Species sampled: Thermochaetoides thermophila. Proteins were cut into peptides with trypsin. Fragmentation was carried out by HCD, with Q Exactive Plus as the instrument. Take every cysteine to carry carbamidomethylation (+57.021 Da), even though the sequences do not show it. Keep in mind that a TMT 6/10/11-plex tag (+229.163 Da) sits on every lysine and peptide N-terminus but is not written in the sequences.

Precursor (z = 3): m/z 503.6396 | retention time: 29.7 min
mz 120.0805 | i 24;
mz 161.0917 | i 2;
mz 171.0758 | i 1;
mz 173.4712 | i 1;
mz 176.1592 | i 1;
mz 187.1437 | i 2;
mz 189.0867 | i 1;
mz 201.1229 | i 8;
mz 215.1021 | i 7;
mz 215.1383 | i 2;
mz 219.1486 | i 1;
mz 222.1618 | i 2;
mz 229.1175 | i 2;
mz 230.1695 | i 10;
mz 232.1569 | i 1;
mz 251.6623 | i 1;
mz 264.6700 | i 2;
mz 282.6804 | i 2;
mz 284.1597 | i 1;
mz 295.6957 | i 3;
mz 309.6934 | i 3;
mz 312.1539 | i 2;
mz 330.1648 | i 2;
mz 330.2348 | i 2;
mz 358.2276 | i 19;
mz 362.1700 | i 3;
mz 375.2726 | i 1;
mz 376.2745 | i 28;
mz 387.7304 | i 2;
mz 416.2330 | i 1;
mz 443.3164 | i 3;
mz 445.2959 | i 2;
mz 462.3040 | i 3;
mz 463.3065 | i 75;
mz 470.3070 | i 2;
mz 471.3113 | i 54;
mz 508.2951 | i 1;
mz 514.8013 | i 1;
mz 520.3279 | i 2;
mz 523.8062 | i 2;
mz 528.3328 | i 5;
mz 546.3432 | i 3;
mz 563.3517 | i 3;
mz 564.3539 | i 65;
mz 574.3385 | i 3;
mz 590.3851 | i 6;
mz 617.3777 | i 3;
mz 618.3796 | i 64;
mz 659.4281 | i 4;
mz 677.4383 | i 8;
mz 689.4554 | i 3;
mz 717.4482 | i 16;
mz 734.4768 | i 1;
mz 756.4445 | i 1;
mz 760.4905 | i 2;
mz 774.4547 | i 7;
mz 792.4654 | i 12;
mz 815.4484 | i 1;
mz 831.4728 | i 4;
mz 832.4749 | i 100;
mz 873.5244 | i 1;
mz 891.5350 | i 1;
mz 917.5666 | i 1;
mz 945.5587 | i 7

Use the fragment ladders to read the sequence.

A precursor at m/z 503.6396 with charge 3+ means a neutral mass of 1507.897 Da.

y ladder (C-terminus first), start = water + proton (19.018):
y1 376.2745: +357.2567 = K(+229.16)
y2 463.3065: +87.0320 = S
y3 564.3539: +101.0474 = T
y4 677.4383: +113.0844 = L/I
y5 792.4654: +115.0271 = D
y6 891.5350: +99.0696 = V
Delta mass, final y ion to intact peptide (MH+): 617.37 = residues left unassigned

b ladder, read from the N-terminal end, beginning with a proton (1.007):
b1 358.2276: +357.2203 = Q with the terminal +229.16
b2 471.3113: +113.0837 = L/I
b3 618.3796: +147.0683 = F
b4 717.4482: +99.0686 = V
b5 832.4749: +115.0267 = D
b6 945.5587: +113.0838 = L/I
Taking water and the last b ion from MH+ leaves 545.33 = residues left unassigned

The matched peptide reads QLFVDLTSK and has a calculated mass of 1507.902 Da. Telling L from I takes more than these masses.

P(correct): 99%
Ions assigned: 376.2745 -> y1, 463.3065 -> y2, 232.1569 -> y2²⁺, 564.3539 -> y3, 282.6804 -> y3²⁺, 677.4383 -> y4, 792.4654 -> y5, 891.5350 -> y6, 358.2276 -> b1, 471.3113 -> b2, 618.3796 -> b3, 717.4482 -> b4, 832.4749 -> b5, 945.5587 -> b6, 445.2959 -> y2-H2O, 546.3432 -> y3-H2O, 659.4281 -> y4-H2O, 774.4547 -> y5-H2O, 387.7304 -> y5-H2O²⁺, 873.5244 -> y6-H2O, 815.4484 -> b5-NH3, 330.2348 -> a1, 443.3164 -> a2, 590.3851 -> a3, 689.4554 -> a4, 917.5666 -> a6, 161.0917 -> int(TS-CO), 171.0758 -> int(TS-H2O), 187.1437 -> int(LT-CO), 189.0867 -> int(TS), 201.1229 -> int(DL-CO), 215.1021 -> int(VD), 215.1383 -> int(LT), 229.1175 -> int(DL), 312.1539 -> int(DLT-H2O), 330.1648 -> int(DLT), 362.1700 -> int(FVD), 120.0805 -> immonium F, 230.1695 -> intact tag